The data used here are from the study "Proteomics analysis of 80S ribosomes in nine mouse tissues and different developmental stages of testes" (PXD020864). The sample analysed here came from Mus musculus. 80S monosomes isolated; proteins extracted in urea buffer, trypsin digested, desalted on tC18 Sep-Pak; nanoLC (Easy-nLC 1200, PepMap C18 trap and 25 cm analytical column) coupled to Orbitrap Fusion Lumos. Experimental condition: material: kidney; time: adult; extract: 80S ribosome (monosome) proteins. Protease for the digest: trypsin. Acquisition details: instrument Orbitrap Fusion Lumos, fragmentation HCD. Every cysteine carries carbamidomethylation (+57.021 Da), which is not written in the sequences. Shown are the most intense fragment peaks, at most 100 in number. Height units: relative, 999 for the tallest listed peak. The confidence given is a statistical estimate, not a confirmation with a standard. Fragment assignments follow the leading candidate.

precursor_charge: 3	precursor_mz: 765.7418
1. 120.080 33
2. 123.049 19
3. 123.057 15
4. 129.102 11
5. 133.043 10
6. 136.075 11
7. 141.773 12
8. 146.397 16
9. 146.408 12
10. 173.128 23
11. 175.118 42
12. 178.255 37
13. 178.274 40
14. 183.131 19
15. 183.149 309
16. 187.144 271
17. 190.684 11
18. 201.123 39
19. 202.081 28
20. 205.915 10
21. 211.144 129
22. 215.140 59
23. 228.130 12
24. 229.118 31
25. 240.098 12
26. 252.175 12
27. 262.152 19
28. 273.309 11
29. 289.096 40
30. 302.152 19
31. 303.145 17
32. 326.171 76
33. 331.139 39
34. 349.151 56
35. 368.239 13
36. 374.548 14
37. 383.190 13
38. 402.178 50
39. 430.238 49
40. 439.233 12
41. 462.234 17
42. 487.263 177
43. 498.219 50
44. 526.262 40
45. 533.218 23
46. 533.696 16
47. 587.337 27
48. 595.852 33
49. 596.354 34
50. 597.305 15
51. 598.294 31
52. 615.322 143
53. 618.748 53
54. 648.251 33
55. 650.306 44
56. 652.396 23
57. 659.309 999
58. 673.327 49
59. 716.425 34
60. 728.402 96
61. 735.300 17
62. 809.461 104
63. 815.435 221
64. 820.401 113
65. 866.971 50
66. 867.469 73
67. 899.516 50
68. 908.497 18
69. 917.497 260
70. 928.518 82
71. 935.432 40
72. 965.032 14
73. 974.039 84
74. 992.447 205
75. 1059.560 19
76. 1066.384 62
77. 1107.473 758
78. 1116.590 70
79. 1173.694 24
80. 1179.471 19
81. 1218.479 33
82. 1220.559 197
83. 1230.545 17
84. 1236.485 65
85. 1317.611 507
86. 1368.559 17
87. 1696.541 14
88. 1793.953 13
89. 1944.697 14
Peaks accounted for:
175.118	y1+ +R
262.152	y2+ +S
595.852	y11++
652.396	y12++ +L
716.425	y13++ +Q
809.461	y15++ +GE
866.971	y16++ +D
917.497	y17++ +T
974.039	y18++ +I
202.081	b2+ +(+43.01)-AS
349.151	b3+ +F
462.234	b4+ +I
992.447	b9+
820.401	b15++
1173.694	y11-NH3+
587.337	y11-NH3++
908.497	y17-H2O++
965.032	y18-H2O++
331.139	b3-H2O+
120.080	immonium F
596.354	y11++ M+1
867.469	y16++ M+1
Possible sequences:
1. (+43.01)-ASFITDGEQLPSPRPAPLLSR (about even, 55%)